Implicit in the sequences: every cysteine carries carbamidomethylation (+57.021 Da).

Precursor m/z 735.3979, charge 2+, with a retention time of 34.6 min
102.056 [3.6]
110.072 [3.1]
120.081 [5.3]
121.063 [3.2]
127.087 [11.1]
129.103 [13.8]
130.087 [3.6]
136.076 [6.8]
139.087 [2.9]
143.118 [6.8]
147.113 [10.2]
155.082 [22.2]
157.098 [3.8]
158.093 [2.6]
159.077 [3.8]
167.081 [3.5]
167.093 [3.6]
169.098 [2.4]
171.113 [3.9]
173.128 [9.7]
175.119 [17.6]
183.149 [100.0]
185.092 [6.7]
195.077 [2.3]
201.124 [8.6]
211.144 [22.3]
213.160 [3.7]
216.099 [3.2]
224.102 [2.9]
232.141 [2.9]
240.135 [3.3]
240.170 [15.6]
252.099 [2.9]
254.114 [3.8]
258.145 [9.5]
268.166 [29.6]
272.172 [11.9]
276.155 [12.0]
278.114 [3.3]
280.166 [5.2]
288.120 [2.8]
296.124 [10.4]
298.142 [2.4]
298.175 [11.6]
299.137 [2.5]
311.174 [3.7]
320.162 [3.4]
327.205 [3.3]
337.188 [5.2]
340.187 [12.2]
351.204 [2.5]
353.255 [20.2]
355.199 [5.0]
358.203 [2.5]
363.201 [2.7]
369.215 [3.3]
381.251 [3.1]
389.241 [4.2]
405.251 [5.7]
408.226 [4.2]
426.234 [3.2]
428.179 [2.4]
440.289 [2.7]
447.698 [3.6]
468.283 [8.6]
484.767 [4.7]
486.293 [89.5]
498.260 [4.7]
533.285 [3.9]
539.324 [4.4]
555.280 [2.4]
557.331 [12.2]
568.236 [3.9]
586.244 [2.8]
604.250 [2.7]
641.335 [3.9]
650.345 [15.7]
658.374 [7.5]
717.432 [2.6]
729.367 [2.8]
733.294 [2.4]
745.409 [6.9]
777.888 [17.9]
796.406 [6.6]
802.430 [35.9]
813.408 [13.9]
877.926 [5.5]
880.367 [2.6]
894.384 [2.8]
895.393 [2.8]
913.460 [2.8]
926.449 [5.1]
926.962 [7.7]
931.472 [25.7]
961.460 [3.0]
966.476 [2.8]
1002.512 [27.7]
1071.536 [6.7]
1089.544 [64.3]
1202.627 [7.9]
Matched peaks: 102.06 is imm. E, 127.09 is int. GP-CO, 129.10 is y1-H2O, 130.09 is y1-NH3, 143.12 is a2, 147.11 is y1, 155.08 is int. GP, 159.08 is int. SA, 169.10 is int. AP, 171.11 is b2, 173.13 is int. IS-CO, 183.15 is int. PI-CO, 201.12 is int. IS, 211.14 is int. PI, 240.17 is a3, 258.15 is y2-H2O, 268.17 is b3, 276.16 is y2, 280.17 is int. PIS-H2O, 288.12 is int. SAE, 298.18 is int. PIS, 340.19 is int. PLE, 353.26 is a4, 355.20 is int. GPIS, 369.22 is int. PISA, 381.25 is b4, 389.24 is y3, 440.29 is a5, 468.28 is b5, 486.29 is y4, 498.26 is int. PISAE, 539.32 is b6, 555.28 is int. PISAEG, 557.33 is y5, 641.34 is y13-H2O++, 650.35 is y13++, 658.37 is y6, 745.41 is y7, 802.43 is y8, 913.46 is b10, 931.47 is y9, 1002.51 is y10, 1071.54 is y11-H2O, 1089.54 is y11, 1202.63 is y12
Likeliest peptide: LGPISAEGSTAPLEK - secure
Modifications: none
Error: +2.7 ppm
Matched intensity: 73%
Bonds covered: 13 of 14
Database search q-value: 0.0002
Measured neutral mass: 1468.781 Da
Stretches of unproven order: L1-G2

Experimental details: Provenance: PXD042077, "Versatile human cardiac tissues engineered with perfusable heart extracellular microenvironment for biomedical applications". The sample was prepared from Sus scrofa domesticus. Porcine hearts decellularized and processed to ECM hydrogel; bottom-up proteomics digestion; LC-MS/MS on Q Exactive HF. Sample conditions: material: decellularized heart extracellular matrix hydrogel. Protein cleavage by trypsin. Instrument: Q Exactive HF; fragmentation: HCD.